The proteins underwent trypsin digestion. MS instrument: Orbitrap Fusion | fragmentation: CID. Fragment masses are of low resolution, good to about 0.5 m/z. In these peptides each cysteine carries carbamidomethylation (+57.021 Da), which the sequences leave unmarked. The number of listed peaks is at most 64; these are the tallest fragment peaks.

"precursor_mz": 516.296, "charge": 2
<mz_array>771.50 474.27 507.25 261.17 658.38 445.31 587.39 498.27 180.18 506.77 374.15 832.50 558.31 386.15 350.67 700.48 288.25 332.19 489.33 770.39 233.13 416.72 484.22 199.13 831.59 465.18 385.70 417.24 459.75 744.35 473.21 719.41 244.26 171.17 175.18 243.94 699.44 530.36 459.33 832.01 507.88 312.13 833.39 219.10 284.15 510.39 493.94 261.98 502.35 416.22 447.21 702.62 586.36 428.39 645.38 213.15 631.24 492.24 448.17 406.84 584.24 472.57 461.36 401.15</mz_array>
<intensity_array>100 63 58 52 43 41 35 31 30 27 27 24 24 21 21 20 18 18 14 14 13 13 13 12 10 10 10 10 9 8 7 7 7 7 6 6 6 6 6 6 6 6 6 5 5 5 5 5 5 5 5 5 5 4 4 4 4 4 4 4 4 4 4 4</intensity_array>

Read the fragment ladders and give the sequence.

The precursor, m/z 516.296 with charge state 2+, has neutral mass 1030.577 Da.

In the y series, reading runs from the C-terminus and begins at water plus a proton (19.018):
y1 175.18: +156.16 = R
y2 288.25: +113.07 = L/I
y3 417.24: +128.99 = E
y4 474.27: +57.03 = G
y5 587.39: +113.12 = L/I
y6 658.38: +70.99 = A
y7 771.50: +113.12 = L/I
The gap from the last y ion to the whole peptide (MH+) is 260.08, which corresponds to a mass that would fit E + M, or F + L/I, or L/I + M(+15.99), or P + Y

b series read N-terminus first; origin at a proton (1.007):
b2 261.17: +260.16 = a mass that would fit E + M, or F + L/I, or L/I + M(+15.99), or P + Y
b3 374.15: +112.98 = L/I
b4 445.31: +71.16 = A
b5 558.31: +113.00 = L/I
b(n) 744.35: +186.04 = a mass that would fit W, or A + D, or E + G, or S + V
Subtract the last b ion from the whole peptide (MH+, less water): 269.22 = a mass that would fit L/I + R

Reading, N- to C-terminus: <260.16>LALGELR (unresolved stretches are given as masses). Read L as L or I.

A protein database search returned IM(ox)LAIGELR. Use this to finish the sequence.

260.16 = IM(ox) (calculated 260.119)
Calculated mass 1030.585 Da; observed 1030.577 Da.

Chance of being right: 0.99
Peak labels: 771.50: y7, 474.27: y4, 507.25: precursor-H2O++, 261.17: b2, 658.38: y6, 445.31: b4, 587.39: y5, 374.15: b3, 558.31: b5, 288.25: y2, 233.13: a2, 417.24: y3, 459.75: y8++, 744.35: b7, 175.18: y1, 530.36: a5